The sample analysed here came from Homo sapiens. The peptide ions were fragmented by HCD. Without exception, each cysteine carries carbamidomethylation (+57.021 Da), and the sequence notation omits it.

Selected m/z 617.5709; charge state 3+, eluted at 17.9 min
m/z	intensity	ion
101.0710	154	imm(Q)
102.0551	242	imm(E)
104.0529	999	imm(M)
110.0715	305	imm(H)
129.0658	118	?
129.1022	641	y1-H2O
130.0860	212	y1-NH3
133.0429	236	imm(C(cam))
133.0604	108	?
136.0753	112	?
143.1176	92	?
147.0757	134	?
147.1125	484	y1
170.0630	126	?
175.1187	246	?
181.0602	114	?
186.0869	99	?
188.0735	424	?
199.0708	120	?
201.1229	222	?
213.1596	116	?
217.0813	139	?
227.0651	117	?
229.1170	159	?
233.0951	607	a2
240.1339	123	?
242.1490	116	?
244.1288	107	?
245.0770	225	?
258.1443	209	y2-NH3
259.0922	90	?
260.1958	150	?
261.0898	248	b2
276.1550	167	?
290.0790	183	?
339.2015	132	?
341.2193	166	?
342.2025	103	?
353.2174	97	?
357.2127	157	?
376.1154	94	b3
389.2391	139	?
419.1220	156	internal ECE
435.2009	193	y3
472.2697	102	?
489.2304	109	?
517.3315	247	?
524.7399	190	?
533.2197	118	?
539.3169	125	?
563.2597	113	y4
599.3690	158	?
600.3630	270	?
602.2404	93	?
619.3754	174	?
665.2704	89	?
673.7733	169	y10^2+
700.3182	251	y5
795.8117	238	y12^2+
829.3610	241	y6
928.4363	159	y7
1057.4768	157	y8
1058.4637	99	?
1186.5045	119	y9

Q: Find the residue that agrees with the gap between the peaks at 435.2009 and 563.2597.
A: The interval measures 128.0588 and matches glutamine (Q), residue mass 128.0586.

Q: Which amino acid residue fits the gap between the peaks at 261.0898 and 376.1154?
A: The difference is 115.0256, which corresponds to aspartate (D), residue mass 115.0269.

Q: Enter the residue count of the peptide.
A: 14 residues long.

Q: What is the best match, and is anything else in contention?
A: MEDECEEVEHQCQK
Posterior probability: 0.99

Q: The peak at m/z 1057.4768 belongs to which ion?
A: The m/z 1057.4768 peak is y8, meaning the last 8 residues (EVEHQCQK), charge 1+.

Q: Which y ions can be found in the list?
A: y1, y3, y4, y5, y6, y7, y8, y9, y10 and y12.

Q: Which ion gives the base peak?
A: m/z 104.0529, ion imm(M), the immonium ion of methionine.